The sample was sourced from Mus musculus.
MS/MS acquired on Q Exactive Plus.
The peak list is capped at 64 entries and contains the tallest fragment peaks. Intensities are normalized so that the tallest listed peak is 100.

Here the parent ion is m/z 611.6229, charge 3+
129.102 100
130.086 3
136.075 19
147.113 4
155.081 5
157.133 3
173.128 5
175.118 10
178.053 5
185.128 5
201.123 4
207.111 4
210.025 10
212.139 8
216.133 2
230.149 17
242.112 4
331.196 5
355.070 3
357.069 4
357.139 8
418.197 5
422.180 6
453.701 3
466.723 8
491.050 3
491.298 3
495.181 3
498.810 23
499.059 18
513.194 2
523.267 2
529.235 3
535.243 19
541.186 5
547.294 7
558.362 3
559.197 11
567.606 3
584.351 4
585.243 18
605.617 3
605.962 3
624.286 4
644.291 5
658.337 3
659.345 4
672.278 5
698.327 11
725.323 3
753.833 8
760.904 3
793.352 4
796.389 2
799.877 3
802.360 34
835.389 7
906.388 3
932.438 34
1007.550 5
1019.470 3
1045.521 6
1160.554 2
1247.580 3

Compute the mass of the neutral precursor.
Using (m/z − 1.00728) × 3, the mass is 1831.847 Da.

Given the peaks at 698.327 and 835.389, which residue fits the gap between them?
The gap amounts to 137.062; the matching residue is histidine (H) at residue mass 137.059.

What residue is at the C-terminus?
Arginine, R.

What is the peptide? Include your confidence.
TKPGSDSDLPHIYSC[+57.0215]R, probability 99%

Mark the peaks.
m/z 175.118: y1+ +R
m/z 422.180: y3+ +SC[+57.0215]
m/z 585.243: y4+ +Y
m/z 698.327: y5+ +I
m/z 835.389: y6+ +H
m/z 418.197: y6++
m/z 932.438: y7+ +P
m/z 466.723: y7++
m/z 1045.521: y8+ +L
m/z 523.267: y8++
m/z 1160.554: y9+ +D
m/z 1247.580: y10+ +S
m/z 725.323: y12++ +SD
m/z 753.833: y13++ +G
m/z 802.360: y14++ +P
m/z 535.243: y14+++
m/z 230.149: b2+ +TK
m/z 793.352: y14-H2O++
m/z 212.139: b2-H2O+
m/z 605.617: p-H2O+++
m/z 155.081: int(PG)
m/z 242.112: int(PGS)
m/z 357.139: int(PGSD)
m/z 559.197: int(PGSDSD)
m/z 136.075: imm. Y
m/z 605.962: p-H2O+++ 13C